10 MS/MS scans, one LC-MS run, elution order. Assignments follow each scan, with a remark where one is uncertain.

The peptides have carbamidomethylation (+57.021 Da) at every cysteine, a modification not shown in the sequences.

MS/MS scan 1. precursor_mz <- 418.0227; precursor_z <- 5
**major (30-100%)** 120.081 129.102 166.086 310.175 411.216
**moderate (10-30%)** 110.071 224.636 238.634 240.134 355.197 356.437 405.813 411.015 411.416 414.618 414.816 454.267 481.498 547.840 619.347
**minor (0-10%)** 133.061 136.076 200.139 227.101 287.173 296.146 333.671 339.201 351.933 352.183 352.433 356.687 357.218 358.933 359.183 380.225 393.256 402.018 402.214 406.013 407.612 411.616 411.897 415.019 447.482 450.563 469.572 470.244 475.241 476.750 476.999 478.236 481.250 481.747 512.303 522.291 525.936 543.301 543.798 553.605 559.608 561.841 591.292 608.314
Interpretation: KQVHDTNMRAKGTPEKVF (90%)
Precursor mass error: -0.9 ppm | Precursor neutral mass: 2085.077 Da
Peak annotations:
| m/z | ion |
|---|---|
| 110.07 | Imm-H |
| 120.08 | b2-H2O++ |
| 166.09 | y1 |
| 238.63 | b4-NH3++ |
| 240.13 | b2-NH3 |
| 287.17 | internal KGT |
| 296.15 | b5-NH3++ |
| 310.18 | y5++ |
| 339.20 | b3-NH3 |
| 352.18 | y6-NH3++ |
| 355.20 | internal PEK |
| 359.18 | internal MRA |
| 414.62 | prec-NH3^5 |
| 414.82 | prec-NH3^5 isotope |
| 415.02 | prec-NH3^5 2nd isotope |
| 454.27 | internal PEKV |
| 522.29 | y4 |
| 591.29 | b10++ |
| 608.31 | b5 |
| 619.35 | y5 |

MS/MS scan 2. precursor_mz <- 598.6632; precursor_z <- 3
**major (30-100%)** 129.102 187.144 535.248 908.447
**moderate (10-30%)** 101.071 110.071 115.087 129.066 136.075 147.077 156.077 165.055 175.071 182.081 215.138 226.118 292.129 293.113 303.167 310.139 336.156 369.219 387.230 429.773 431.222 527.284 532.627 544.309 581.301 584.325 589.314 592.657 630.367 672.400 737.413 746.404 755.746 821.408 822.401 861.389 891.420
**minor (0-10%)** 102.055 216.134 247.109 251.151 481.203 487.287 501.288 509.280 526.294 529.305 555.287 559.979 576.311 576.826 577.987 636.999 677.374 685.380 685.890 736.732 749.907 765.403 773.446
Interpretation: SSKQIKTISGKTPQQY (99%)
Precursor mass error: -0.3 ppm | Precursor neutral mass: 1792.968 Da
Peak annotations:
| m/z | ion |
|---|---|
| 101.07 | Imm-Q |
| 136.08 | Imm-Y |
| 147.08 | a2 |
| 175.07 | b2 |
| 182.08 | y1 |
| 187.14 | internal TI-CO |
| 215.14 | internal TI |
| 216.13 | internal SK |
| 226.12 | internal PQ |
| 292.13 | y2-H2O |
| 293.11 | y2-NH3 |
| 303.17 | b3 |
| 310.14 | y2 |
| 387.23 | b7++ |
| 431.22 | b4 |
| 487.29 | b9++ |
| 526.29 | b5-H2O |
| 527.28 | b5-NH3 |
| 535.25 | y4 |
| 544.31 | b5 |
| 592.66 | prec-H2O+++ |
| 630.37 | b12++ |
| 672.40 | b6 |
| 737.41 | y13-H2O++ |
| 746.40 | y13++ |
| 773.45 | b7 |
| 821.41 | y7 |
| 891.42 | y8-NH3 |
| 908.45 | y8 |

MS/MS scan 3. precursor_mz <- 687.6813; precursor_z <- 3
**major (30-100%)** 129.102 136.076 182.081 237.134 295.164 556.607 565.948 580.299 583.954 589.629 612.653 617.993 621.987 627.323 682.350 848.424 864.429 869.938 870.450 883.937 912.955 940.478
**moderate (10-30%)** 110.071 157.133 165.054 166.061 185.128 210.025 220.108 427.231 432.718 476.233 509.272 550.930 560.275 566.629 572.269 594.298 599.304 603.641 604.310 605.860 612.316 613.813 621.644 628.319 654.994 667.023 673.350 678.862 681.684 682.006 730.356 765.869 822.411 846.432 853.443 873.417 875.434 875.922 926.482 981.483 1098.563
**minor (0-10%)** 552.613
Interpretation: VHGREGLDSAKRCTQALY (90%)
Precursor mass error: -0.0 ppm | Precursor neutral mass: 2060.022 Da
Peak annotations:
| m/z | ion |
|---|---|
| 110.07 | Imm-H |
| 136.08 | Imm-Y |
| 182.08 | y1 |
| 237.13 | b2 |
| 295.16 | y2 |
| 432.72 | b8++ |
| 476.23 | b9++ |
| 599.30 | y10++ |
| 682.01 | prec-NH3+++ |
| 848.42 | b15++ |
| 864.43 | b8 |
| 875.92 | y15-NH3++ |
| 883.94 | b16++ |
| 912.96 | y16++ |
| 940.48 | b17++ |
| 981.48 | y17++ |

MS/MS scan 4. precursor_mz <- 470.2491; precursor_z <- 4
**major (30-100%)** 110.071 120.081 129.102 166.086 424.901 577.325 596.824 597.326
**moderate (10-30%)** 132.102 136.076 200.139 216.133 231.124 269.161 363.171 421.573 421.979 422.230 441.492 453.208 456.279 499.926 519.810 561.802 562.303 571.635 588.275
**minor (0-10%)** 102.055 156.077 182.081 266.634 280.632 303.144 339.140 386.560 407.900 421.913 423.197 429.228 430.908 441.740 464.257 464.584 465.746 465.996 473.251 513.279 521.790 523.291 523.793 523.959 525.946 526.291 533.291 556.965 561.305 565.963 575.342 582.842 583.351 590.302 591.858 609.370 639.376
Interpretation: DGRGPSRVISKHDLGHF (90%)
Precursor mass error: +0.9 ppm | Precursor neutral mass: 1876.967 Da
Peak annotations:
| m/z | ion |
|---|---|
| 110.07 | Imm-H |
| 120.08 | Imm-F |
| 156.08 | b3-H2O++ |
| 166.09 | y1 |
| 303.14 | y2 |
| 363.17 | y6++ |
| 423.20 | internal HDLG |
| 430.91 | b12+++ |
| 441.49 | y16++++ |
| 441.74 | y16++++ isotope |
| 465.75 | prec-H2O++++ |
| 466.00 | prec-NH3++++ |
| 473.25 | y4 |
| 513.28 | b10++ |
| 525.95 | b15+++ |
| 571.64 | b16+++ |
| 577.33 | b11++ |
| 588.28 | y5 |

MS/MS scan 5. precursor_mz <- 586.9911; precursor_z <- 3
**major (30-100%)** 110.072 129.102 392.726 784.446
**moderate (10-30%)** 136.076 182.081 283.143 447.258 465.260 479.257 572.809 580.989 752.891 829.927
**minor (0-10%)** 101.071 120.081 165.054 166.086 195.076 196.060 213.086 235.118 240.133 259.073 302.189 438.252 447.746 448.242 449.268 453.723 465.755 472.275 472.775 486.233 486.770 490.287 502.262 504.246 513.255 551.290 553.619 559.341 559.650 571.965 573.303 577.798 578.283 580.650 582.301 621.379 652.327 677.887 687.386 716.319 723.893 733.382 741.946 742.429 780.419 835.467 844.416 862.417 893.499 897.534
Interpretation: EM(ox)KVTEKIPVRHLY (99%)
Precursor mass error: +0.9 ppm | Precursor neutral mass: 1757.951 Da
Peak annotations:
| m/z | ion |
|---|---|
| 110.07 | Imm-H |
| 136.08 | Imm-Y |
| 182.08 | y1 |
| 213.09 | b2-CH4SO |
| 259.07 | b2-H2O |
| 392.73 | y6++ |
| 449.27 | y7++ |
| 472.28 | internal TEKI |
| 479.26 | b8-H2O++ |
| 486.23 | b4-H2O |
| 490.29 | internal PVRH |
| 504.25 | b4 |
| 580.99 | prec-H2O+++ |
| 677.89 | y11++ |
| 687.39 | y5 |
| 716.32 | b6-H2O |
| 723.89 | b12-H2O++ |
| 741.95 | y12++ |
| 784.45 | y6 |
| 844.42 | b7-H2O |
| 862.42 | b7 |
| 897.53 | y7 |

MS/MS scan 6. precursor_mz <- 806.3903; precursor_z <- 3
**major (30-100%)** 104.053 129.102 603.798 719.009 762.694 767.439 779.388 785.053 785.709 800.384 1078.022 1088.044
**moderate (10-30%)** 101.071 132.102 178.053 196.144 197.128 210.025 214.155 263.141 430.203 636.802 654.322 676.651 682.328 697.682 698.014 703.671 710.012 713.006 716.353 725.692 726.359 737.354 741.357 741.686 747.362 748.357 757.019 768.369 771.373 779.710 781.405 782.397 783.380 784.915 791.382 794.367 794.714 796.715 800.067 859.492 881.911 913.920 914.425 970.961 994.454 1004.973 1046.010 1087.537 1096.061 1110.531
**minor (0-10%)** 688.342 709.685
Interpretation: SSSKRMNTGEKTTM(ox)RDLSQML (90%)
Precursor mass error: -0.7 ppm | Precursor neutral mass: 2416.149 Da
Peak annotations:
| m/z | ion |
|---|---|
| 101.07 | Imm-Q |
| 104.05 | Imm-M |
| 132.10 | y1 |
| 263.14 | y2 |
| 603.80 | b11++ |
| 654.32 | b12++ |
| 688.34 | y6-H2O |
| 785.05 | prec-CH4SO+++ |
| 791.38 | b7 |
| 800.38 | prec-H2O+++ |
| 913.92 | b16++ |
| 914.43 | b16++ isotope |
| 1004.97 | b18-H2O++ |
| 1078.02 | b19++ |
| 1110.53 | y9 |

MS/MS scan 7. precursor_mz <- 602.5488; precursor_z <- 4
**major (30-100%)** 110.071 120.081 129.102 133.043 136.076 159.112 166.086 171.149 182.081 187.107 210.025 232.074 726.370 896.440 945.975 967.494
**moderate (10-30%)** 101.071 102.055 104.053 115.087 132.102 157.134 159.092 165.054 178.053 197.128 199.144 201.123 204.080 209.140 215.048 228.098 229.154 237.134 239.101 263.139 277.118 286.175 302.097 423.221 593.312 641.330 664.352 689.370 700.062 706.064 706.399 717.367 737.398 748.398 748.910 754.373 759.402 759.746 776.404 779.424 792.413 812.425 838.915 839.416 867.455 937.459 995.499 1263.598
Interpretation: ACSVVVDGEVKHCVINKTATGY (90%)
Precursor mass error: -0.4 ppm | Precursor neutral mass: 2406.166 Da
Peak annotations:
| m/z | ion |
|---|---|
| 102.06 | Imm-E |
| 110.07 | Imm-H |
| 133.04 | Imm-C(cam) |
| 136.08 | Imm-Y |
| 182.08 | y1 |
| 204.08 | a2 |
| 232.07 | b2 |
| 239.10 | y2 |
| 286.18 | internal SVV |
| 302.10 | internal DGE |
| 754.37 | y7 |
| 838.92 | y15++ |
| 839.42 | y15++ isotope |
| 867.46 | y8 |
| 896.44 | y16++ |
| 937.46 | y17-NH3++ |
| 945.98 | y17++ |
| 995.50 | y18++ |
| 1263.60 | y11 |

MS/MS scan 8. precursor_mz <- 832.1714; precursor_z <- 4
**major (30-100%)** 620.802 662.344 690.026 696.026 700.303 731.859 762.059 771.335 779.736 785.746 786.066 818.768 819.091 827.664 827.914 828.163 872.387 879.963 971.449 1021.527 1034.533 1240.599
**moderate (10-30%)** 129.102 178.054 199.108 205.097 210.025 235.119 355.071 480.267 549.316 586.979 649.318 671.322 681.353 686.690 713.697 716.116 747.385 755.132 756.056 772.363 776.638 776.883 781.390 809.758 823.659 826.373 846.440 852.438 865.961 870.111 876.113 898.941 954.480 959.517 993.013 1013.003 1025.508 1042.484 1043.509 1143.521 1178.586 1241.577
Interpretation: KIYRERDSERAPASVPETPTAVTAPHSSSW (90%)
Precursor mass error: +2.3 ppm | Precursor neutral mass: 3324.656 Da
Peak annotations:
| m/z | ion |
|---|---|
| 199.11 | internal TP |
| 205.10 | y1 |
| 235.12 | internal PH |
| 586.98 | b15+++ |
| 620.80 | y12++ |
| 662.34 | b17+++ |
| 671.32 | y13++ |
| 696.03 | b18+++ |
| 700.30 | y6 |
| 762.06 | b20+++ |
| 771.34 | y7 |
| 785.75 | b21+++ |
| 818.77 | b22+++ |
| 827.66 | prec-H2O++++ |
| 827.91 | prec-NH3++++ |
| 828.16 | prec-NH3++++ isotope |
| 852.44 | b23+++ |
| 872.39 | y8 |
| 876.11 | b24+++ |
| 879.96 | b15++ |
| 971.45 | y9 |
| 993.01 | b17++ |
| 1034.53 | b18-H2O++ |
| 1042.48 | y10 |
| 1143.52 | y11 |
| 1240.60 | y12 |

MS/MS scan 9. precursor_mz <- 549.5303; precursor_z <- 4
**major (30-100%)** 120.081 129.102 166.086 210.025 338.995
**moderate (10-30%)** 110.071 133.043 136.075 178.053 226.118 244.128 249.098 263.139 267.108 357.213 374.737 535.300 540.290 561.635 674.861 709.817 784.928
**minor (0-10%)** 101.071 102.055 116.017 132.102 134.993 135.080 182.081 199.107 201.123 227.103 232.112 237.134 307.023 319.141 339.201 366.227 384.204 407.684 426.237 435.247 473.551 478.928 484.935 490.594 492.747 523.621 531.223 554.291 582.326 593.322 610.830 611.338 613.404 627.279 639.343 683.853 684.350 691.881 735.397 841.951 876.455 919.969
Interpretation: no peptide assigned
Precursor neutral mass: 2194.092 Da

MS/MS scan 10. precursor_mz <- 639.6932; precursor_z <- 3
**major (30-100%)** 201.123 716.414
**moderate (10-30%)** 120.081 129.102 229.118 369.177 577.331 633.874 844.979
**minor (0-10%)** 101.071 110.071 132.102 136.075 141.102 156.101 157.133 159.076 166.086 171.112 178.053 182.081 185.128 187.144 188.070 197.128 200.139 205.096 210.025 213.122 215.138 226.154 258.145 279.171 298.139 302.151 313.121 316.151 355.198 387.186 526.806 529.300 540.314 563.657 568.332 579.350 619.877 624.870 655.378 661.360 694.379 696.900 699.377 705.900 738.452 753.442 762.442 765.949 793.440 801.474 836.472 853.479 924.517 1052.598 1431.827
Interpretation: DISAVPKEGKVVDAKTIF (99%)
Precursor mass error: -2.1 ppm | Precursor neutral mass: 1916.058 Da
Peak annotations:
| m/z | ion |
|---|---|
| 120.08 | Imm-F |
| 159.08 | internal SA |
| 166.09 | y1 |
| 171.11 | internal AV |
| 187.14 | internal TI-CO |
| 197.13 | internal VP |
| 200.14 | internal AK |
| 201.12 | a2 |
| 215.14 | internal TI |
| 226.15 | internal PK |
| 229.12 | b2 |
| 258.15 | internal KE |
| 279.17 | y2 |
| 298.14 | b3-H2O |
| 316.15 | b3 |
| 355.20 | internal PKE |
| 369.18 | b4-H2O |
| 387.19 | b4 |
| 540.31 | internal PKEGK |
| 563.66 | y16+++ |
| 579.35 | y5 |
| 661.36 | b13-NH3++ |
| 694.38 | y6 |
| 716.41 | y13++ |
| 765.95 | y14++ |
| 793.44 | y7 |
| 801.47 | y15++ |
| 836.47 | y16-NH3++ |
| 844.98 | y16++ |
| 1431.83 | y13 |

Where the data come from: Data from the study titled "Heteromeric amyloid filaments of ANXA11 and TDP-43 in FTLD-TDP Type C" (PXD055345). Origin (species): Homo sapiens. The sample: material: prefrontal cortex, sarkosyl-insoluble filament extract; clinical group: FTLD-TDP type C; extract: sarkosyl-insoluble, chymotrypsin digest; fraction: 4. Proteolytic enzyme: chymotrypsin. Acquisition: HCD on Q Exactive Plus.